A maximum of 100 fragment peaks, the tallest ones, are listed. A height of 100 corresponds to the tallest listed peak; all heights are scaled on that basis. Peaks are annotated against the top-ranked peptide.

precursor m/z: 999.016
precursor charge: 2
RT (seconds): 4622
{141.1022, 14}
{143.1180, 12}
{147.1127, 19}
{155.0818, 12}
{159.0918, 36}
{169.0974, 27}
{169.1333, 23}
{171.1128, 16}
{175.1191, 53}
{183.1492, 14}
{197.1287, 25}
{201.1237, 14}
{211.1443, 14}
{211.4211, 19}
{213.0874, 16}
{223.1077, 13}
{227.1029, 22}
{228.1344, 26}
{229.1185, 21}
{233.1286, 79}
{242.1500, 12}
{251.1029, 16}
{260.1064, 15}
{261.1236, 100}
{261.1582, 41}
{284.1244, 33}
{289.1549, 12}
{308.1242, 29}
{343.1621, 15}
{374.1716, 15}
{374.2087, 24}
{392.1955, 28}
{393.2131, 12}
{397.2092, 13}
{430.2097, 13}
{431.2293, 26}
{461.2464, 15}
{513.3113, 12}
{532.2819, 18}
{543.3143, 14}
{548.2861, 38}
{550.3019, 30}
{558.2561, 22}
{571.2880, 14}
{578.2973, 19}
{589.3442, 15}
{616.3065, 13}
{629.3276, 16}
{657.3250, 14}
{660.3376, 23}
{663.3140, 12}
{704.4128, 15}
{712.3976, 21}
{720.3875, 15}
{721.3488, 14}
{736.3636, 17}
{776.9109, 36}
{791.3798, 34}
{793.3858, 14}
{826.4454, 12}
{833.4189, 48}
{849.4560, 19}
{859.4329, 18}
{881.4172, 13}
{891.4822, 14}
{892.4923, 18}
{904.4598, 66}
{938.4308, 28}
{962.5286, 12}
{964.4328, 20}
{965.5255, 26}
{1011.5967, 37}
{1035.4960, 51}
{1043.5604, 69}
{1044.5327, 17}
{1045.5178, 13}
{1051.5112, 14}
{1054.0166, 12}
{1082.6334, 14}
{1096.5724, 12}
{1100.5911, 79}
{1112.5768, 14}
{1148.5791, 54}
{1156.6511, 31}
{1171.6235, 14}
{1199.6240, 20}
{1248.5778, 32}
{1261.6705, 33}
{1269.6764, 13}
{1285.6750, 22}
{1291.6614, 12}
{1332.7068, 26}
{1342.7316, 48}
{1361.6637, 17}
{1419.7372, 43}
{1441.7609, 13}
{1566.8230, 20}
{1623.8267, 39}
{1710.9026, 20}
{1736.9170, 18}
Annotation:
| m/z | ion |
|---|---|
| 147.1127 | y1 |
| 261.1582 | y2 |
| 392.1955 | y3 |
| 548.2861 | y5 |
| 663.3140 | y6 |
| 833.4189 | y8 |
| 904.4598 | y9 |
| 1035.4960 | y10 |
| 1148.5791 | y11 |
| 1261.6705 | y12 |
| 1332.7068 | y13 |
| 1419.7372 | y14 |
| 1566.8230 | y15 |
| 1623.8267 | y16 |
| 1736.9170 | y17 |
| 261.1236 | b2 |
| 374.2087 | b3 |
| 431.2293 | b4 |
| 578.2973 | b5 |
| 736.3636 | b7 |
| 849.4560 | b8 |
| 962.5286 | b9 |
| 233.1286 | a2 |
| 550.3019 | a5 |
| 242.1500 | int(AGL) |
| 260.1064 | int(MAG) |
| 343.1621 | int(GLDG) |
Peptide: PYLGFSALLMAGLDGVMNK
Probability correct: 99%
Elemental formula: C91H145N21O25S2 | Calculated monoisotopic mass: 1996.0162 Da | Intensity explained: 37% | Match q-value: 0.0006 | From protein: Glutamine synthetase (glnA1, Q0K990) | Organism: Cupriavidus necator | Observed mass: 1996.017 Da | Termini: one end was not made by the enzyme

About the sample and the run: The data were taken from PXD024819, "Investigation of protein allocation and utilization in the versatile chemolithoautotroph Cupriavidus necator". Species sampled: Cupriavidus necator H16. enzyme=trypsin. These are HCD spectra acquired on Q Exactive HF.